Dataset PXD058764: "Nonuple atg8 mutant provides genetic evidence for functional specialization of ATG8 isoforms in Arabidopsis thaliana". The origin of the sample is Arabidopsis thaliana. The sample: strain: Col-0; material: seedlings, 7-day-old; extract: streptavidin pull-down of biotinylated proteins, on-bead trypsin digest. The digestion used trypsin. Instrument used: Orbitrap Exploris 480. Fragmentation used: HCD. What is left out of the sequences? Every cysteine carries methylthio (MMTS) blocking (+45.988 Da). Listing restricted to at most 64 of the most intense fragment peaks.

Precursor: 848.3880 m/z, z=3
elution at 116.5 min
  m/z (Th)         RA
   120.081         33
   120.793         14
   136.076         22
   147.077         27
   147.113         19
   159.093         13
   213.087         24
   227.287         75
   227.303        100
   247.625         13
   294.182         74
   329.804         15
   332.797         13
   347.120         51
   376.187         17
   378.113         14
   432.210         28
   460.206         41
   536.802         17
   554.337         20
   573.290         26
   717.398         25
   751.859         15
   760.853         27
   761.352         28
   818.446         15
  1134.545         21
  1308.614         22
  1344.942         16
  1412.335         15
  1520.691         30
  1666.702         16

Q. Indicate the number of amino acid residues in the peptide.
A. It contains 23 residues.

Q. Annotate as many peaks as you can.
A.
mz,ion
120.081,imm(F)
136.076,imm(Y)
147.077,a2
147.113,y1
213.087,internal PD
294.182,y2
347.120,b4
376.187,internal LFD
432.210,a5
460.206,b5
554.337,y4
573.290,b6
717.398,y5
760.853,y13(2+)
761.352,y13(2+)+i
818.446,y6
1134.545,y9
1308.614,y11
1520.691,y13

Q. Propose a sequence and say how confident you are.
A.
- SSGDILFDTSPDSSDSNTYFIFK 99%

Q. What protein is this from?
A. Maltase (AT9943_LOCUS18913, A0A7G2FDZ4), residues 577 to 599; the same sequence is also encoded elsewhere (other genes: 1).

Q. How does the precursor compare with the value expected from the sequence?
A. The m/z calculates to 848.3869, so the error is +1.3 ppm.

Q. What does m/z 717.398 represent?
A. For m/z 717.398, the assignment is y5: the last 5 residues (YFIFK), charge 1+.